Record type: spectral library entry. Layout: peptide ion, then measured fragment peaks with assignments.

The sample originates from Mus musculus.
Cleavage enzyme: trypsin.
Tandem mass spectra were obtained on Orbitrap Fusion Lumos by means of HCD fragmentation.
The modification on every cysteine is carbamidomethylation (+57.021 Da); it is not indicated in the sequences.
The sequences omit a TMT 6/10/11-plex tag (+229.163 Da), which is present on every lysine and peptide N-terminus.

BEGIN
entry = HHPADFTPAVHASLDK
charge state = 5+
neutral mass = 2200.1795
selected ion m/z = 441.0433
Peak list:
120.081 ... 0.312 (immonium F)
141.102 ... 0.134 (PA-CO internal)
157.126 ... 0.063
166.053 ... 0.026
166.061 ... 0.033
169.097 ... 0.236 (PA internal)
173.128 ... 0.018
173.150 ... 0.049
176.160 ... 0.034
178.204 ... 0.057
181.108 ... 0.077 (HA-CO internal)
193.142 ... 0.025
209.103 ... 0.177 (HA internal)
209.140 ... 0.040 (VH-CO internal)
212.139 ... 0.039
215.139 ... 0.020
220.108 ... 0.021
230.129 ... 0.118
230.170 ... 0.495 (cleaved tag)
235.119 ... 0.039 (HP internal)
237.135 ... 0.067 (VH internal)
238.650 ... 0.042
248.114 ... 0.028
252.648 ... 0.142 (b2(2+))
258.124 ... 0.062
260.114 ... 0.033
268.166 ... 0.051 (PAV internal)
278.125 ... 0.031 (HAS-H2O internal)
282.151 ... 0.023
284.124 ... 0.469 (PAD internal)
288.145 ... 0.027
290.161 ... 0.031
296.136 ... 0.041 (HAS internal)
301.174 ... 0.076 (b3(2+))
308.172 ... 0.096 (AVH internal)
312.687 ... 0.020
322.695 ... 0.075
327.684 ... 0.026 (b4-H2O(2+))
331.254 ... 0.021
336.167 ... 0.059
336.693 ... 0.183 (b4(2+))
339.234 ... 0.122 (a1)
367.229 ... 0.657 (b1)
376.276 ... 0.764 (y1)
377.193 ... 0.025
377.230 ... 0.059
379.209 ... 0.021 (AVHA internal)
394.206 ... 0.872 (b5(2+))
403.173 ... 0.021
403.198 ... 0.053
405.225 ... 0.086 (PAVH internal)
407.204 ... 0.022
409.281 ... 0.028
421.183 ... 0.038 (HPAD internal)
431.193 ... 0.030 (PADF internal)
448.243 ... 0.048
448.267 ... 0.027
450.261 ... 0.078 (y6(2+))
453.743 ... 0.129
460.298 ... 0.041
467.741 ... 0.093 (b6(2+))
473.293 ... 0.025 (y2-H2O)
476.262 ... 0.059 (PAVHA internal)
476.293 ... 0.216 (a2)
477.324 ... 0.048
491.303 ... 0.383 (y2)
496.251 ... 0.066
501.287 ... 0.018
503.286 ... 0.020
504.288 ... 1.000 (b2)
509.259 ... 0.129 (b7-H2O(2+))
513.335 ... 0.049
514.230 ... 0.022
518.265 ... 0.071 (b7(2+))
524.247 ... 0.028
527.294 ... 0.055
544.777 ... 0.047
545.280 ... 0.061
550.335 ... 0.018
557.785 ... 0.023 (b8-H2O(2+))
563.294 ... 0.039 (PAVHAS internal)
566.793 ... 0.037 (b8(2+))
580.296 ... 0.045
583.840 ... 0.032 (y9(2+))
593.805 ... 0.023
601.331 ... 0.036
602.309 ... 0.086 (b9(2+))
603.335 ... 0.020
604.387 ... 0.113 (y3)
624.392 ... 0.118
643.339 ... 0.018
651.843 ... 0.024 (b10(2+))
673.408 ... 0.050 (y4-H2O)
691.418 ... 0.366 (y4)
744.445 ... 0.049 (y5-H2O)
762.456 ... 0.349 (y5)
787.404 ... 0.090 (b5)
899.514 ... 0.078 (y6)
1017.509 ... 0.023 (b7-H2O)
1035.521 ... 0.020 (b7)
END
Confidence: very high, 99%

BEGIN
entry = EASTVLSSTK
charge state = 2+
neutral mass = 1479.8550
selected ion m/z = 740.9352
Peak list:
124.638 ... 0.026
139.609 ... 0.030
147.060 ... 0.034
170.749 ... 0.030
173.149 ... 0.057
175.119 ... 0.093
176.107 ... 0.045
178.198 ... 0.565
178.205 ... 1.000
185.655 ... 0.032
186.153 ... 0.052
226.118 ... 0.059
230.170 ... 0.871 (cleaved tag)
237.850 ... 0.039
295.060 ... 0.043
331.217 ... 0.214 (a1)
341.182 ... 0.054
346.652 ... 0.047
355.249 ... 0.053
359.212 ... 0.436 (b1)
371.194 ... 0.039
376.275 ... 0.578 (y1)
402.255 ... 0.096 (a2)
403.058 ... 0.043
417.392 ... 0.045
430.250 ... 0.198 (b2)
432.933 ... 0.041
447.314 ... 0.046
452.248 ... 0.041
477.323 ... 0.204 (y2)
489.286 ... 0.093 (a3)
499.272 ... 0.051 (b3-H2O)
504.335 ... 0.055
517.281 ... 0.262 (b3)
564.355 ... 0.294 (y3)
574.303 ... 0.080
577.786 ... 0.049
590.334 ... 0.103 (a4)
600.319 ... 0.129 (b4-H2O)
618.329 ... 0.429 (b4)
651.387 ... 0.477 (y4)
668.008 ... 0.042
689.402 ... 0.147 (a5)
699.385 ... 0.117 (b5-H2O)
709.368 ... 0.046
717.398 ... 0.519 (b5)
718.921 ... 0.160
719.432 ... 0.128
722.926 ... 0.085
724.438 ... 0.045
725.927 ... 0.077
731.928 ... 0.267 (precursor-H2O(2+))
764.471 ... 0.562 (y5)
802.490 ... 0.083 (a6)
824.660 ... 0.041
830.481 ... 0.439 (b6)
863.539 ... 0.217 (y6)
899.504 ... 0.091 (b7-H2O)
909.433 ... 0.042
917.512 ... 0.193 (b7)
964.585 ... 0.163 (y7)
986.533 ... 0.086 (b8-H2O)
1000.083 ... 0.055
1004.544 ... 0.121 (b8)
1051.618 ... 0.243 (y8)
1087.577 ... 0.089 (b9-H2O)
1122.655 ... 0.310 (y9)
1123.600 ... 0.080
1200.300 ... 0.059
1251.698 ... 0.177
1304.720 ... 0.059
1308.728 ... 0.110
1322.736 ... 0.273
1323.735 ... 0.304
1325.744 ... 0.505
1326.741 ... 0.820
END
Confidence: very high, 99%